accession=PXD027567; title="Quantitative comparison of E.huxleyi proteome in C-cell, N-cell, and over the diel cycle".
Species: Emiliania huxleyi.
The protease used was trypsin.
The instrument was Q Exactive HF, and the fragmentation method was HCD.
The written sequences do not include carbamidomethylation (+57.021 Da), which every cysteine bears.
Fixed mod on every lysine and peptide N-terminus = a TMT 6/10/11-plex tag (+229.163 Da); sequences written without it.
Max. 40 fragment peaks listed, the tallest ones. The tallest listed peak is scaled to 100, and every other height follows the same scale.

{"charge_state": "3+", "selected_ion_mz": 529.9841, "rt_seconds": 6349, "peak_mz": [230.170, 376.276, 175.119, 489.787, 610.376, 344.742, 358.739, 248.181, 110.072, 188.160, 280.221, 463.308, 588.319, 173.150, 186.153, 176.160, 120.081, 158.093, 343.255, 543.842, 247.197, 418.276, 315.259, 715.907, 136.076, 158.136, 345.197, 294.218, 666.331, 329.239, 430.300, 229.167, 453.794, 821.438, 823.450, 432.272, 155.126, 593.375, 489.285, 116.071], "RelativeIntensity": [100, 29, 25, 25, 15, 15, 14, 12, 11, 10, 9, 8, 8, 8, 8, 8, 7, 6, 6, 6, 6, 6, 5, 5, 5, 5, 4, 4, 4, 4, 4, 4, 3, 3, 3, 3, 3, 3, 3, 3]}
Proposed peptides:
1. KEFDFSK (prob. 99%)
Monoisotopic mass: 1586.9277 Da | Matched intensity: 50% | Bonds covered: 6 of 6 | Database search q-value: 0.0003 | Precursor neutral mass: 1586.930 Da | Stretches of unproven order: none
Peak identities: imm(F) at 120.081; intact tag at 230.170; b1++ at 294.218; b2++ at 358.739; y1 at 376.276; b3++ at 432.272; y2 at 463.308; b4++ at 489.787; y3 at 610.376